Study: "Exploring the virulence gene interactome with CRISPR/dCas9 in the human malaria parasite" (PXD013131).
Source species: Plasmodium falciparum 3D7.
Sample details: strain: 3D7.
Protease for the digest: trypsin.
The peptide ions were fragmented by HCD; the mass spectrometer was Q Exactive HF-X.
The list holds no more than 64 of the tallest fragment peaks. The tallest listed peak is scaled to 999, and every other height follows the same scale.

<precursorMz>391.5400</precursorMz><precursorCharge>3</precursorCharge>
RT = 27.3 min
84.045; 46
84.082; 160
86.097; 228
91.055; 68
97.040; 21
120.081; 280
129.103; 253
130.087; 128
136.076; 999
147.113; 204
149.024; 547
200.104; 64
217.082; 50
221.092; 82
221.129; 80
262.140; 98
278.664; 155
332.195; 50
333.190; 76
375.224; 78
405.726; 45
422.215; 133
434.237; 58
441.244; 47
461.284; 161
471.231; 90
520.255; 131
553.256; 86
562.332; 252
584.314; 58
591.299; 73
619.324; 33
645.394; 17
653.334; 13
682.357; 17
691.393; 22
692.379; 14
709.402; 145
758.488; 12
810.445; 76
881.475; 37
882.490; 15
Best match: YGAATFTSARK (0.99)
Modified residues: none | Chemical formula: C52H81N15O16 | Theoretical neutral mass: 1171.5986 Da | Intensity explained: 57% | Bond coverage: 7 of 10 | Precursor neutral mass: 1171.598 Da | Residues the ladder does not order: Y1-G2, S8-R10
Marked peaks: [(84.08, "immonium K-NH3"), (120.08, "immonium F"), (129.10, "y1-H2O"), (130.09, "y1-NH3"), (136.08, "immonium Y"), (147.11, "y1"), (200.10, "internal GAA"), (221.09, "b2"), (405.73, "y7²⁺"), (441.24, "y8²⁺"), (461.28, "y4"), (562.33, "y5"), (691.39, "y6-H2O"), (692.38, "y6-NH3"), (709.40, "y6"), (810.45, "y7"), (881.48, "y8")]